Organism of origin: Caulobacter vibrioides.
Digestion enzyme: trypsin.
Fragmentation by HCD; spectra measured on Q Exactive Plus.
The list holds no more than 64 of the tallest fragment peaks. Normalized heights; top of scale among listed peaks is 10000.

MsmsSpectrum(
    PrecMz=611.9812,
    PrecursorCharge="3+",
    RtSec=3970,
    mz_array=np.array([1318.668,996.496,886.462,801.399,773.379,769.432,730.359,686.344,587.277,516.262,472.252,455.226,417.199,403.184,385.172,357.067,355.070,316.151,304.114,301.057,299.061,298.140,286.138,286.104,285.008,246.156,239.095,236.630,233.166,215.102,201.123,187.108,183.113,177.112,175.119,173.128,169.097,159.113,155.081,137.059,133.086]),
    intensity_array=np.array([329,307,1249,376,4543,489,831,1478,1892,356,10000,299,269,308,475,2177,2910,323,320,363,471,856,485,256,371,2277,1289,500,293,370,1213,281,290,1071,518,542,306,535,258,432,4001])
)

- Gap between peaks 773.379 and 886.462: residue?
  For a gap of 113.083, the match is leucine or isoleucine (L/I), with residue mass 113.084.

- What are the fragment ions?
  472.252 = y4 | 773.379 = y7 | 246.156 = y2 | 587.277 = y5 | 686.344 = y6 | 886.462 = y8 | 201.123 = b2 | 298.140 = b3-H2O | 730.359 = b7 | 173.128 = a2 | 159.113 = internal SV-CO | 175.119 = y1 | 236.630 = y4 2+ | 286.138 = internal VDA | 801.399 = b8 | 215.102 = internal VD | 516.262 = b5 | 1318.668 = y12 | 316.151 = b3 | 304.114 = internal SDT | 403.184 = internal SDTV | 169.097 = internal SV-H2O | 455.226 = y4-NH3 | 183.113 = b2-H2O | 187.108 = internal SV | 417.199 = b4 | 286.104 = internal SDT-H2O

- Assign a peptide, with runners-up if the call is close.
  {"ISDTVVDAFLSVDPEAR": "99%"}